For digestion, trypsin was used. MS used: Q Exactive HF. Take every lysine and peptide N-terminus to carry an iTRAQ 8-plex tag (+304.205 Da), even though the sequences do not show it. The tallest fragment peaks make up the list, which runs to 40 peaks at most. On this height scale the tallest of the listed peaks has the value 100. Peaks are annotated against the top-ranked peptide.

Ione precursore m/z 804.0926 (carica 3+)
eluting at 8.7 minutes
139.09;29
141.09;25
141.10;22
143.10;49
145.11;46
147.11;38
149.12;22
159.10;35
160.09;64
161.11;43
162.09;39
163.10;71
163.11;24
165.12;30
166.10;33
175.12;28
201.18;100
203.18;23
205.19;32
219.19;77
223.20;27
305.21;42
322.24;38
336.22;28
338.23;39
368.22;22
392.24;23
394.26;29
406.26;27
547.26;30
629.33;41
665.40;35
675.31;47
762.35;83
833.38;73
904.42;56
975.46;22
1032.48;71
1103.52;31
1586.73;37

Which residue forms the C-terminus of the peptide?
Arginine, written R.

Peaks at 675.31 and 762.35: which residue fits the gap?
That is a gap of 87.04, so it matches serine (S) (residue mass 87.03).

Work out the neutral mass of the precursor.
Computed: 2409.256 Da. Method: (m/z − 1.00728) × 3.

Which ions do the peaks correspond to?
175.12 is y1, 305.21 is whole tag, 392.24 is b1, 547.26 is y7, 675.31 is y9, 762.35 is y10, 833.38 is y11, 904.42 is y12, 975.46 is y13, 1032.48 is y14, 1103.52 is y15, 1586.73 is y21

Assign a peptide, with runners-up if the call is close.
SKPGGGNTAGAAASGAGGSGGGR
Posterior probability: 0.99

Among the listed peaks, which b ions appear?
b1.

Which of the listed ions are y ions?
y1, y7, y9, y10, y11, y12, y13, y14, y15 and y21.